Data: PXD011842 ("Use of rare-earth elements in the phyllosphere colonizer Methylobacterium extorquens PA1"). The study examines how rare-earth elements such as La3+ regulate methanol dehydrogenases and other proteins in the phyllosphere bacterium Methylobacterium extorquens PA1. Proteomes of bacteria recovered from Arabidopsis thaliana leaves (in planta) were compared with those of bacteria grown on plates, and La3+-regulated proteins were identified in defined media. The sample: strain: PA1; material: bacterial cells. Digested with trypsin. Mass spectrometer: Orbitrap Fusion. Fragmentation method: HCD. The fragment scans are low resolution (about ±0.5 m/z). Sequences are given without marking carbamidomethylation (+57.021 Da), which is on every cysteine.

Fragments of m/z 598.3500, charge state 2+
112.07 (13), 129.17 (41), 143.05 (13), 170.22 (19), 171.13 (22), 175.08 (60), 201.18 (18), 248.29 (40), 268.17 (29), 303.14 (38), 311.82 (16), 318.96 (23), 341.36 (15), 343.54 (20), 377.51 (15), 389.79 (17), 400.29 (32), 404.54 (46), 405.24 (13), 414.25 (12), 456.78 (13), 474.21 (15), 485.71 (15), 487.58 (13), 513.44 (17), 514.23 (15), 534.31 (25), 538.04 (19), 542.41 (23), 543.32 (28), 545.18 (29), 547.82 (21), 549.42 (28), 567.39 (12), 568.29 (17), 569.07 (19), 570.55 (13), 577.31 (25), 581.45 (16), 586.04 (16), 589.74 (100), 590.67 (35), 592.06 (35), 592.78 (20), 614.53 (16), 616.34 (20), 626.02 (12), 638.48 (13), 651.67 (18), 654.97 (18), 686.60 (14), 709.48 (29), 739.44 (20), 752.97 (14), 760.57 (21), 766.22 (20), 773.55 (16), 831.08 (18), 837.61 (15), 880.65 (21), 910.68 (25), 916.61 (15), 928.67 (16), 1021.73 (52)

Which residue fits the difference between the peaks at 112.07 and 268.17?
Here the gap is 156.10, a match for arginine (R) with its residue mass of 156.10.

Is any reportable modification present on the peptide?
Yes, specifically cyclisation to pyroglutamate on the N-terminus.

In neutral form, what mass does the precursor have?
It comes to 1194.685 Da, via (m/z − 1.00728) × 2.

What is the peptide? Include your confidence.
(-17.03)-QRELAQAIKR
Probability correct: 0.95

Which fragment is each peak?
precursor-H2O++ (589.74) | y1 (175.08) | b9 (1021.73) | y2 (303.14) | y7++ (400.29) | b6 (709.48) | b2 (268.17) | b5 (581.45) | y8 (928.67) | y6 (686.60) | b1 (112.07)

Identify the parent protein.
Small ribosomal subunit protein bS18 (rpsR, A9W8G3), residues 63 to 72.

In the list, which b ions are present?
b1, b2, b5, b6 and b9.

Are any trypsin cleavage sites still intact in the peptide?
2 found, after R2 and K9.

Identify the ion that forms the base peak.
m/z 589.74: precursor-H2O++, the whole peptide after loss of water.